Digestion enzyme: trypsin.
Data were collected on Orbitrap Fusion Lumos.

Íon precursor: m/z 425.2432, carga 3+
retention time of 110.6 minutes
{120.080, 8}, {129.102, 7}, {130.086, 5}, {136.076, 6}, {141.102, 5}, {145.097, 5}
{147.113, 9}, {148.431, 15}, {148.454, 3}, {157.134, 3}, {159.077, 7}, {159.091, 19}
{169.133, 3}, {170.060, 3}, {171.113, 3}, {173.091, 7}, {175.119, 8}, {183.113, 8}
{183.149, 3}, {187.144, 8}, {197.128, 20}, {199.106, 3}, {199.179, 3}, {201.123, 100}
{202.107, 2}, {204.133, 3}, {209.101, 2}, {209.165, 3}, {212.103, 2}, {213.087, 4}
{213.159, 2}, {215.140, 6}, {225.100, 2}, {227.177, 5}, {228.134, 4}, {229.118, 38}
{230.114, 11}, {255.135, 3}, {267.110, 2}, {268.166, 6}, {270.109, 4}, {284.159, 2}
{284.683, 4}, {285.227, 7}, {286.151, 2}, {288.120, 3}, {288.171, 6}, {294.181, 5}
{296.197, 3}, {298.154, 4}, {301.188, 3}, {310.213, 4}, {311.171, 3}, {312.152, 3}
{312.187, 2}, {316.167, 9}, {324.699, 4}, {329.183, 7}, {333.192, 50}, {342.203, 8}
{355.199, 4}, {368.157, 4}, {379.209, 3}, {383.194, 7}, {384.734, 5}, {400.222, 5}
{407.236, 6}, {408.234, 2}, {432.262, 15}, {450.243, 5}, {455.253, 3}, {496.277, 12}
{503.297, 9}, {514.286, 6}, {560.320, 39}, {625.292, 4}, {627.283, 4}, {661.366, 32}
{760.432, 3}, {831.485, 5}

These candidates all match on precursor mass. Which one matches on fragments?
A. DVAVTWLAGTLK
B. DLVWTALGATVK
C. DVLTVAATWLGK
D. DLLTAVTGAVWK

Best fit: D

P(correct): 99%
Peak labels:
* 147.11 = y1
* 333.19 = y2
* 432.26 = y3
* 503.30 = y4
* 560.32 = y5
* 661.37 = y6
* 760.43 = y7
* 229.12 = b2
* 342.20 = b3
* 514.29 = b5
* 129.10 = y1-H2O
* 130.09 = y1-NH3
* 316.17 = y2-NH3
* 407.24 = y8-H2O²⁺
* 496.28 = b5-H2O
* 201.12 = a2
* 145.10 = int(TA-CO)
* 159.08 = int(TG)
* 171.11 = int(AV)
* 173.09 = int(TA)
* 187.14 = int(LT-CO)
* 197.13 = int(LT-H2O)
* 199.18 = int(LL-CO)
* 212.10 = int(TGA-H2O)
* 215.14 = int(LT)
* 227.18 = int(LL)
* 228.13 = int(GAV)
* 230.11 = int(TGA)
* 329.18 = int(AVTG)
* 159.09 = imm W